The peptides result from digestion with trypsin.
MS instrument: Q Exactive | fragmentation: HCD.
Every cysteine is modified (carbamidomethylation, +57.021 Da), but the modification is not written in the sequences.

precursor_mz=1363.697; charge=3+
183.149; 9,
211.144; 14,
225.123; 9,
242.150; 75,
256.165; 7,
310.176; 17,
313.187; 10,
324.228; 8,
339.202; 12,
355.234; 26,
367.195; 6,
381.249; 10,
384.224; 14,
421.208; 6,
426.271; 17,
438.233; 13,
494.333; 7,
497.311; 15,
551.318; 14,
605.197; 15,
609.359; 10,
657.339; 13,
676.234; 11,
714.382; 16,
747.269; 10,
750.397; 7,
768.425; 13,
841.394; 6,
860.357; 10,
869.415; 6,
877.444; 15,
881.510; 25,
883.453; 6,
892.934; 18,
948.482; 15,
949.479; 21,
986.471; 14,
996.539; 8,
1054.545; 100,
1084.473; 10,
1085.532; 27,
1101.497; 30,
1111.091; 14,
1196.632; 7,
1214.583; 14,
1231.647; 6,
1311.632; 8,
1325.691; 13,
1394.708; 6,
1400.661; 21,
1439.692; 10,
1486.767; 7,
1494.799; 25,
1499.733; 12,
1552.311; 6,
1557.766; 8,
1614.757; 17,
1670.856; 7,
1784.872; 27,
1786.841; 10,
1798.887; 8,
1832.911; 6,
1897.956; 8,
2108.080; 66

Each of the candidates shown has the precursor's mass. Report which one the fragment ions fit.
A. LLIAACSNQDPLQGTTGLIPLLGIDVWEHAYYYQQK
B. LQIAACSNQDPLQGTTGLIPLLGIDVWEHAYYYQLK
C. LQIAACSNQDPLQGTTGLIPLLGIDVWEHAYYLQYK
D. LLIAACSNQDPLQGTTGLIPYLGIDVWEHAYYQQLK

C - LQIAACSNQDPLQGTTGLIPLLGIDVWEHAYYLQYK. A count of matched b and y ions gives 0 for A, 28 for B, 30 for C and 0 for D.

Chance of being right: 99%
Peak annotations:
ion	m/z
internal PL-CO	183.149
internal PL	211.144
b2-NH3	225.123
b2	242.150
internal IAA	256.165
y2	310.176
internal QIA	313.187
internal LIP	324.228
internal PLQ	339.202
b3	355.234
internal GLIP	381.249
internal QIAA	384.224
y3-NH3	421.208
b4	426.271
y3	438.233
internal PLLGI	494.333
b5	497.311
y4	551.318
internal PLLGID	609.359
b6	657.339
y5	714.382
b8-NH3	841.394
y6	877.444
y14++	892.934
y7	948.482
y15++	949.479
b9	986.471
y17++	1054.545
b10-NH3	1084.473
y8	1085.532
b10	1101.497
y18++	1111.091
y9	1214.583
b12	1311.632
y23++	1325.691
y10	1400.661
b13	1439.692
y26++	1494.799
y11	1499.733
y27++	1552.311
y12	1614.757
y14	1784.872
y15	1897.956
y17	2108.080